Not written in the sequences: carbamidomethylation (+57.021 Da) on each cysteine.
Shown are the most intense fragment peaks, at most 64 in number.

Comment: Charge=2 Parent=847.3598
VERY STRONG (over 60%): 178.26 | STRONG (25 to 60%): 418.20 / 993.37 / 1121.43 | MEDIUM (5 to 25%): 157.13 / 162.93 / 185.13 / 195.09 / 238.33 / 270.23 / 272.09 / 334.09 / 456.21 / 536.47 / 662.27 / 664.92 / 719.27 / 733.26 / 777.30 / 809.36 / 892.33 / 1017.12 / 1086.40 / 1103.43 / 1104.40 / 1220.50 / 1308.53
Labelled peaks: 418.20 [y4], 662.27 [y6 +ED], 777.30 [y7 +D], 892.33 [y8 +D], 993.37 [y9 +T], 1121.43 [y10 +Q], 1220.50 [y11 +V], 185.13 [b2 +IA], 1103.43 [y10-H2O], 1104.40 [y10-NH3], 456.21 [b5-H2O], 157.13 [a2]
Putative peptide: IADSSVQTDDEDGEGR, 99%
Chemical formula: C65H104N20O33
Mass error: -1.4 ppm
From protein: Protein bassoon (A0A096NDF4)
Residues: 1933-1948
Measured neutral mass: 1692.705 Da
Order not fixed by the main ion series: I1-A2, D3-S5, E11-D12, G13-R16

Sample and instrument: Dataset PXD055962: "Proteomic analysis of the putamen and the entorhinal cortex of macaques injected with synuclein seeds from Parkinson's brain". Recorded for this sample: organism: Papio (baboon). Proteolysis was carried out with trypsin. Acquisition details: instrument Orbitrap Fusion Lumos, fragmentation HCD.